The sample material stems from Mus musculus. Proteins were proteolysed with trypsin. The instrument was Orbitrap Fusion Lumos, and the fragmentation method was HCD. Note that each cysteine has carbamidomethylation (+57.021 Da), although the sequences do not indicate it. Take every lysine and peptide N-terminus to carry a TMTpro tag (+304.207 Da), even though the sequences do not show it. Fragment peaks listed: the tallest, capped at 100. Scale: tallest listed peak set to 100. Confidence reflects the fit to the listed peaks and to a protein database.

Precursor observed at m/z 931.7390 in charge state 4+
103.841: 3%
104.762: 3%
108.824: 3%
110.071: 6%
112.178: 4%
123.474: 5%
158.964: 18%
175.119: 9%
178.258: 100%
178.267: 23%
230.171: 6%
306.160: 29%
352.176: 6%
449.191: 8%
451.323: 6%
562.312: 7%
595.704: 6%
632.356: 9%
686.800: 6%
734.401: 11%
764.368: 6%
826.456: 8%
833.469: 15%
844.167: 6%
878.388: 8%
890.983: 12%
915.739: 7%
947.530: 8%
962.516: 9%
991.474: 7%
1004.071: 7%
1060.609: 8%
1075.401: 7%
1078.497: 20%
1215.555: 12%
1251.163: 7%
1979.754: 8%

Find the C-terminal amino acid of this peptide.
R, arginine.

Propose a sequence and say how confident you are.
DAATAVEQEKEILLEM[+15.9949]IHSIQNSQDMR
Match confidence: 99%

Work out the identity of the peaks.
175.119 y1, 306.160 y2, 878.388 y7, 991.474 y8, 1078.497 y9, 1215.555 y10, 562.312 b3, 734.401 b5, 833.469 b6, 962.516 b7, 826.456 b10^2+, 890.983 b11^2+, 947.530 b12^2+, 1004.071 b13^2+, 1060.609 b14^2+, 915.739 parent-CH4SO^4+, 110.071 imm H

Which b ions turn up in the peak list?
b3, b5, b6, b7, b10, b11, b12, b13 and b14.

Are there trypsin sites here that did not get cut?
Count: 1. Location: after K10.

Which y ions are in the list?
y1, y2, y7, y8, y9 and y10.